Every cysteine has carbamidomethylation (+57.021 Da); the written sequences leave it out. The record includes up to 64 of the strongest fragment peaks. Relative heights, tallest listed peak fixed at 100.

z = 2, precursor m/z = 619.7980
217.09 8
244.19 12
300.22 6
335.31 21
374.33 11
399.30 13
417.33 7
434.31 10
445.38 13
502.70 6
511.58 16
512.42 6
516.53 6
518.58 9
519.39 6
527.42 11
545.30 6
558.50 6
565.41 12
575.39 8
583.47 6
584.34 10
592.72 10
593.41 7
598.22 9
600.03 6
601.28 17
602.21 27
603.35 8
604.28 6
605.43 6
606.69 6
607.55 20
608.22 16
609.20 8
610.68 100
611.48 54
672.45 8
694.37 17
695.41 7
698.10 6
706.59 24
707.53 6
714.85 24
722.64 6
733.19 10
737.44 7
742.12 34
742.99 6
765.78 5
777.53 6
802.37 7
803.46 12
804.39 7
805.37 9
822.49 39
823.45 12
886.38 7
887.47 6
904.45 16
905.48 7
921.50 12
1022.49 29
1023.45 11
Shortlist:
* SETVQEMVTSK [0.99]
PTMs: none
Error: -3.7 ppm
Matched intensity: 40%
Bonds covered: 7 of 10
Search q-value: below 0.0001
Observed mass: 1237.581 Da
Residues whose order the peaks leave open: S1-E2, T9-K11
Peak assignments: 335.31 [y(3)]; 434.31 [y(4)]; 565.41 [y(5)]; 694.37 [y(6)]; 822.49 [y(7)]; 921.50 [y(8)]; 1022.49 [y(9)]; 217.09 [b(2)]; 545.30 [b(5)]; 805.37 [b(7)]; 904.45 [b(8)]; 300.22 [b(3)-H2O]; 399.30 [b(4)-H2O]; 886.38 [b(8)-H2O]; 610.68 [precursor-H2O++]; 695.41 [y(6) 13C]; 823.45 [y(7) 13C]; 905.48 [b(8) 13C]; 1023.45 [y(9) 13C]

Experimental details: Source species: Magallana gigas. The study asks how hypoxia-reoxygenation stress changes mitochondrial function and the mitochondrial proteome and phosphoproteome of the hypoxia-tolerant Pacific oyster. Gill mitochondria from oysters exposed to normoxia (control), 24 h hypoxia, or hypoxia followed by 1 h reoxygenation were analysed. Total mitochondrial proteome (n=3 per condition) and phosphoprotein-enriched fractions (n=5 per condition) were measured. Conditions of this sample: material: gill mitochondria; extract: phosphoprotein-enriched mitochondrial proteins. Proteolysis was carried out with trypsin. Fragment tolerance: 0.5 m/z.